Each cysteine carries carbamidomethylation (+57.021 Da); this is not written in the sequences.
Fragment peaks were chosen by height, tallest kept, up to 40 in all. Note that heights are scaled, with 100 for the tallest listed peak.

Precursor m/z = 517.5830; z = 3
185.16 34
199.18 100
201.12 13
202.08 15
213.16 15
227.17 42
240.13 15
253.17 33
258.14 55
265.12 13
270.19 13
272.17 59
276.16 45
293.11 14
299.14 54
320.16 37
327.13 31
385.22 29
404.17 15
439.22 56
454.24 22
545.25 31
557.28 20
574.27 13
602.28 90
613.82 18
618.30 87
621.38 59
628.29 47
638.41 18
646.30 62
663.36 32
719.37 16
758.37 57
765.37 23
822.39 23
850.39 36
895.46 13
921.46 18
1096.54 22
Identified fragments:
ion	m/z
y2	276.16
y3	439.22
y4	602.28
y6	758.37
b2	270.19
b3	385.22
b4	545.25
b5	646.30
b7	850.39
y2-H2O	258.14
b2-NH3	253.17
b5-H2O	628.29
a5	618.30
a7	822.39
internal GVY	320.16
Matches:
1. IRDCTFGVYYEK (99%)
Mods: only the fixed ones | Chemical formula: C70H103N17O21S | Matched intensity: 50% | Bond coverage: 9 of 11 | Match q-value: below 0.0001 | From protein: Right handed beta helix domain-containing protein (LMXM_08_29_2710, E9ALF3) | Protein positions: 174-185 | Stretches of unproven order: I1-R2, E11-K12

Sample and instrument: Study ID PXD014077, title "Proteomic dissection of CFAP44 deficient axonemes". The sample was taken from Leishmania mexicana MHOM/GT/2001/U1103. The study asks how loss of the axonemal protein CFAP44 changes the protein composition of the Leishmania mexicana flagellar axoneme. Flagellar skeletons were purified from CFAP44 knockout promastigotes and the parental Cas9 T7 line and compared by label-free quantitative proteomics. Sample details: strain: MHOM/GT/2001/U1103 Cas9 T7; material: flagellar skeletons (axonemes) of promastigotes; genotype: parental (Cas9 T7); extract: detergent- and salt-insoluble flagellar skeleton fraction. The digestion used trypsin. Which instrument and fragmentation? Q Exactive and HCD.